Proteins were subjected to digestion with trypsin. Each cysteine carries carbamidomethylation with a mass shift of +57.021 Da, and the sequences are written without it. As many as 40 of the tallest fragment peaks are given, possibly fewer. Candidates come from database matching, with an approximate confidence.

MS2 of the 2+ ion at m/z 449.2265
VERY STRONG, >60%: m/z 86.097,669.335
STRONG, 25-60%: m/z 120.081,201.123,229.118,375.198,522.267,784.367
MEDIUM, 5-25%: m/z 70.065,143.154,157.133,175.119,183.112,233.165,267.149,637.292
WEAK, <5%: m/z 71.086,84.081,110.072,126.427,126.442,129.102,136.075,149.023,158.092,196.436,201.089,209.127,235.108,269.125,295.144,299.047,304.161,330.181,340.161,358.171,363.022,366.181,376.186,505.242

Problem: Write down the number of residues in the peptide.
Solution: 7 residues in total.

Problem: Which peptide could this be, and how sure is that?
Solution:
#1 LDFFAER | 99%

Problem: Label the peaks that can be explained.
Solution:
imm(L/I)	86.097
y5	669.335
imm(F)	120.081
y4	522.267
y3	375.198
a2	201.123
b2	229.118
y6	784.367
y1	175.119
int(FF-CO)	267.149
int(FF)	295.144
y2	304.161
b3	376.186
b4-H2O	505.242
y1-NH3	158.092
int(FFA)	366.181
int(AE)	201.089

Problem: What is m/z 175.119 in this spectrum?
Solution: m/z 175.119, ion y1, the last residue (R), charge 1+.